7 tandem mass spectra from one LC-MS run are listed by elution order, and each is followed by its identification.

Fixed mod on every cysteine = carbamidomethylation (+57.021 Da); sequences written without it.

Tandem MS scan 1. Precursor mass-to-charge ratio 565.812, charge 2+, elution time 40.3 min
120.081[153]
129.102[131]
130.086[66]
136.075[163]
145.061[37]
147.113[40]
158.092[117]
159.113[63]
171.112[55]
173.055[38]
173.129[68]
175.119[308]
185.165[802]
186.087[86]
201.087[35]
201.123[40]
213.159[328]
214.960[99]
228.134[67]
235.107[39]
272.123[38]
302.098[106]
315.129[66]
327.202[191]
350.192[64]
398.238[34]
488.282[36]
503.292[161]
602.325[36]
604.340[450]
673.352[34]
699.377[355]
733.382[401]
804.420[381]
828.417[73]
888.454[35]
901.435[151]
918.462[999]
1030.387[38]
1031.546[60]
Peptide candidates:
1. VINAETGTAVR (0.99)
Calculated mass: 1129.6091 Da
Fragment annotation:
120.081[153] = ?
129.102[131] = ?
130.086[66] = ?
136.075[163] = ?
145.061[37] = ?
147.113[40] = ?
158.092[117] = y1-17
159.113[63] = ?
171.112[55] = int(AV)
173.055[38] = ?
173.129[68] = ?
175.119[308] = y1
185.165[802] = a2
186.087[86] = int(NA)
201.087[35] = int(AE)
201.123[40] = ?
213.159[328] = b2
214.960[99] = ?
228.134[67] = int(IN)
235.107[39] = ?
272.123[38] = ?
302.098[106] = ?
315.129[66] = int(NAE)
327.202[191] = b3
350.192[64] = ?
398.238[34] = b4
488.282[36] = ?
503.292[161] = y5
602.325[36] = ?
604.340[450] = y6
673.352[34] = ?
699.377[355] = ?
733.382[401] = y7
804.420[381] = y8
828.417[73] = ?
888.454[35] = ?
901.435[151] = y9-17
918.462[999] = y9
1030.387[38] = ?
1031.546[60] = y10

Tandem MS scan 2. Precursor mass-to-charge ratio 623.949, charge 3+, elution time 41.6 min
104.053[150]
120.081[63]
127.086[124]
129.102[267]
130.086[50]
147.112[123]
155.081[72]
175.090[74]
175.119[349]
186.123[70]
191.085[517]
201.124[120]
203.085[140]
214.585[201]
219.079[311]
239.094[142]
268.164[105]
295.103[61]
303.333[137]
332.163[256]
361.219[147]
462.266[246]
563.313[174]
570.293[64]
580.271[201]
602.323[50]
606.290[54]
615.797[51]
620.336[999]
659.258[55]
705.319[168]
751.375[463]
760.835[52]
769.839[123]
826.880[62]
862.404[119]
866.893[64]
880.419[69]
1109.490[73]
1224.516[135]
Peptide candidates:
1. M(+15.99)ALEGKDDNEMGTTSVR (0.99)
Calculated mass: 1868.8244 Da
Fragment annotation:
104.053[150] = imm. M
120.081[63] = ?
127.086[124] = ?
129.102[267] = ?
130.086[50] = ?
147.112[123] = ?
155.081[72] = b2-64
175.090[74] = ?
175.119[349] = y1
186.123[70] = int(GK)
191.085[517] = a2
201.124[120] = ?
203.085[140] = ?
214.585[201] = ?
219.079[311] = b2
239.094[142] = ?
268.164[105] = b3-64
295.103[61] = ?
303.333[137] = ?
332.163[256] = b3
361.219[147] = y3
462.266[246] = y4
563.313[174] = y5
570.293[64] = ?
580.271[201] = ?
602.323[50] = y6-18
606.290[54] = ?
615.797[51] = ?
620.336[999] = y6
659.258[55] = ?
705.319[168] = y13^2
751.375[463] = y7
760.835[52] = y14-18^2
769.839[123] = y14^2
826.880[62] = ?
862.404[119] = y8-18
866.893[64] = ?
880.419[69] = y8
1109.490[73] = y10
1224.516[135] = y11

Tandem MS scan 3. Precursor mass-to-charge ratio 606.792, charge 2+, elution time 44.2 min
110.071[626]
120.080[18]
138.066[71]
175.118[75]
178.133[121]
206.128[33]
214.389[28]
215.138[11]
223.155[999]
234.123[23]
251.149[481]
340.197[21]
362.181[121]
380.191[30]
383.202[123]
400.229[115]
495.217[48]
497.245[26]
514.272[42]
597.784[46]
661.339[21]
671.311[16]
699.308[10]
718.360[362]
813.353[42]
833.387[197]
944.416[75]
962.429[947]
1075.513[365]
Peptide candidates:
1. HIEDGFNPGAR (0.99)
Calculated mass: 1211.5683 Da
Fragment annotation:
110.071[626] = imm. H
120.080[18] = imm. F
138.066[71] = ?
175.118[75] = y1
178.133[121] = ?
206.128[33] = ?
214.389[28] = ?
215.138[11] = ?
223.155[999] = a2
234.123[23] = ?
251.149[481] = b2
340.197[21] = ?
362.181[121] = b3-18
380.191[30] = b3
383.202[123] = y4-17
400.229[115] = y4
495.217[48] = b4
497.245[26] = y5-17
514.272[42] = y5
597.784[46] = p-18^2
661.339[21] = y6
671.311[16] = a6
699.308[10] = b6
718.360[362] = y7
813.353[42] = b7
833.387[197] = y8
944.416[75] = y9-18
962.429[947] = y9
1075.513[365] = y10

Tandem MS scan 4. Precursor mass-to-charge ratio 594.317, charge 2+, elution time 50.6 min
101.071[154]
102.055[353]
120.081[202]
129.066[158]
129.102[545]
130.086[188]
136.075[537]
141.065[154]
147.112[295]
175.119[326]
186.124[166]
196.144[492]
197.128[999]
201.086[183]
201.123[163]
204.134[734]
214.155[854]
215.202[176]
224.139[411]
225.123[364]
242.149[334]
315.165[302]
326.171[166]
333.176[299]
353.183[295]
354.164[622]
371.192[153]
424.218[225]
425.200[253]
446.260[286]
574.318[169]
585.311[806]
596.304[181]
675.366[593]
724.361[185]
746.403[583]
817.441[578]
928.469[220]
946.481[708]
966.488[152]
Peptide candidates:
1. QLEAATQLEGK (0.99)
Calculated mass: 1186.6194 Da
Fragment annotation:
101.071[154] = a1
102.055[353] = imm. E
120.081[202] = ?
129.066[158] = ?
129.102[545] = y1-18
130.086[188] = y1-17
136.075[537] = ?
141.065[154] = ?
147.112[295] = y1
175.119[326] = ?
186.124[166] = y2-18
196.144[492] = ?
197.128[999] = ?
201.086[183] = int(EA)
201.123[163] = ?
204.134[734] = y2
214.155[854] = a2
215.202[176] = ?
224.139[411] = b2-18
225.123[364] = b2-17
242.149[334] = b2
315.165[302] = y3-18
326.171[166] = ?
333.176[299] = y3
353.183[295] = b3-18
354.164[622] = b3-17
371.192[153] = b3
424.218[225] = b4-18
425.200[253] = b4-17
446.260[286] = y4
574.318[169] = y5
585.311[806] = p-18^2
596.304[181] = b6-18
675.366[593] = y6
724.361[185] = b7-18
746.403[583] = y7
817.441[578] = y8
928.469[220] = y9-18
946.481[708] = y9
966.488[152] = b9-18

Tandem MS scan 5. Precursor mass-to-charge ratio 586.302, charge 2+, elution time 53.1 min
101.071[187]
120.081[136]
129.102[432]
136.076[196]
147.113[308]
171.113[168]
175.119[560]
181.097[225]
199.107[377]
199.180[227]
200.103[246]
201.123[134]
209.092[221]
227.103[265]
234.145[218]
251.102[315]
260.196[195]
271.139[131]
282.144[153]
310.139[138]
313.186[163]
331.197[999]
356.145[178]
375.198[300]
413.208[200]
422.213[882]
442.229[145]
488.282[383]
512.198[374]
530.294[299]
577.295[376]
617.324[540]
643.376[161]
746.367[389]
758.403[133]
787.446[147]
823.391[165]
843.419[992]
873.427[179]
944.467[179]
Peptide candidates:
1. QGLDDLAQPSK (0.99)
Calculated mass: 1170.5881 Da
Fragment annotation:
101.071[187] = a1
120.081[136] = ?
129.102[432] = y1-18
136.076[196] = ?
147.113[308] = y1
171.113[168] = ?
175.119[560] = ?
181.097[225] = ?
199.107[377] = ?
199.180[227] = ?
200.103[246] = ?
201.123[134] = ?
209.092[221] = ?
227.103[265] = ?
234.145[218] = y2
251.102[315] = ?
260.196[195] = ?
271.139[131] = ?
282.144[153] = b3-17
310.139[138] = ?
313.186[163] = y3-18
331.197[999] = y3
356.145[178] = ?
375.198[300] = ?
413.208[200] = ?
422.213[882] = ?
442.229[145] = y4-17
488.282[383] = ?
512.198[374] = b5-17
530.294[299] = y5
577.295[376] = p-18^2
617.324[540] = ?
643.376[161] = y6
746.367[389] = ?
758.403[133] = y7
787.446[147] = ?
823.391[165] = b8-18
843.419[992] = ?
873.427[179] = y8
944.467[179] = ?

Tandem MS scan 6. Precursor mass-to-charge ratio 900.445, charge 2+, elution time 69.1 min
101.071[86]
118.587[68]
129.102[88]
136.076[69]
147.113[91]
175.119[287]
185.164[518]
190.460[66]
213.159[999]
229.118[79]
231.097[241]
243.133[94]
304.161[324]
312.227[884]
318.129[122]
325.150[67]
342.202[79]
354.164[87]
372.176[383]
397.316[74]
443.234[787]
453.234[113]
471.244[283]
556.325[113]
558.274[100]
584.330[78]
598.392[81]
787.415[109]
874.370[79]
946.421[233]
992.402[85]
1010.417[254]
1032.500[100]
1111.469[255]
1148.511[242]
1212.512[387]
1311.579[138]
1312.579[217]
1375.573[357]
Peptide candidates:
1. IVVIYTTGSQATM(+15.99)DER (0.99)
Calculated mass: 1798.8771 Da
Fragment annotation:
101.071[86] = imm. Q
118.587[68] = ?
129.102[88] = ?
136.076[69] = imm. Y
147.113[91] = ?
175.119[287] = y1
185.164[518] = a2
190.460[66] = ?
213.159[999] = b2
229.118[79] = ?
231.097[241] = ?
243.133[94] = ?
304.161[324] = y2
312.227[884] = b3
318.129[122] = ?
325.150[67] = ?
342.202[79] = ?
354.164[87] = ?
372.176[383] = ?
397.316[74] = ?
443.234[787] = ?
453.234[113] = ?
471.244[283] = ?
556.325[113] = ?
558.274[100] = ?
584.330[78] = ?
598.392[81] = ?
787.415[109] = ?
874.370[79] = ?
946.421[233] = y9-64
992.402[85] = y9-18
1010.417[254] = y9
1032.500[100] = ?
1111.469[255] = y10
1148.511[242] = y11-64
1212.512[387] = y11
1311.579[138] = y12-64
1312.579[217] = y12-64 iso1
1375.573[357] = y12

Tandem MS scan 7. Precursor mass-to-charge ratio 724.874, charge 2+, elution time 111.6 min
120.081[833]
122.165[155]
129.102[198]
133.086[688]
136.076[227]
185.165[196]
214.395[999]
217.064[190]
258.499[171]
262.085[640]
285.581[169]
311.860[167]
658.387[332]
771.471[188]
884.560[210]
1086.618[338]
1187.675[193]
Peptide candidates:
1. M(+15.99)NTSDLLEQLLR (0.90)
Calculated mass: 1447.7341 Da
Fragment annotation:
120.081[833] = ?
122.165[155] = ?
129.102[198] = ?
133.086[688] = ?
136.076[227] = ?
185.165[196] = ?
214.395[999] = ?
217.064[190] = ?
258.499[171] = ?
262.085[640] = b2
285.581[169] = ?
311.860[167] = ?
658.387[332] = y5
771.471[188] = y6
884.560[210] = y7
1086.618[338] = y9
1187.675[193] = y10

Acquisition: The digesting enzyme was trypsin. Instrument | Q Exactive HF.